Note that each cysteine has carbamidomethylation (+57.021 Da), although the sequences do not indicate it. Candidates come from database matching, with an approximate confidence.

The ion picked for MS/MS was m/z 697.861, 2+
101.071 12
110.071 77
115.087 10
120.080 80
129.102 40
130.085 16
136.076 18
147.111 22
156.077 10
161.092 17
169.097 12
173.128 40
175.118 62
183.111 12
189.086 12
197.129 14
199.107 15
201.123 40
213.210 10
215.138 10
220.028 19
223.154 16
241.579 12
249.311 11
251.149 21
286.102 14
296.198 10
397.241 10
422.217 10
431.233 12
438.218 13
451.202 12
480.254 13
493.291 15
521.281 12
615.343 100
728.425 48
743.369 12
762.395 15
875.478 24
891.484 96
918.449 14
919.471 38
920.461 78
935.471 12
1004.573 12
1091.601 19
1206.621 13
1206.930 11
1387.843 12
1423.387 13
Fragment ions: {"y1": 175.118, "y5": 615.343, "y6": 728.425, "y7": 891.484, "y8": 1004.573, "y9": 1091.601, "y10": 1206.621, "b2": 189.086, "b3-H2O": 286.102, "a2": 161.092, "imm(Y)": 136.076}
Top candidate: TSDSLYLPTIER, probability 99%
Mods: none
Matched intensity: 33%
Neutral mass: 1393.707 Da
Residues the ladder does not order: T1-S2, P8-E11

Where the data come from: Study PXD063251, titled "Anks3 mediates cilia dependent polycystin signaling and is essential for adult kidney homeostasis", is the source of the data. Organism: Mus musculus. Conditions of this sample: strain: Pkd1 flox/flox; Pax8rtTA; TetOCre; material: primary kidney cell culture; extract: anti-Anks3 immunoprecipitate, 75 kDa gel band. The enzyme used for digestion was trypsin. Tandem mass spectra were obtained on Q Exactive Plus.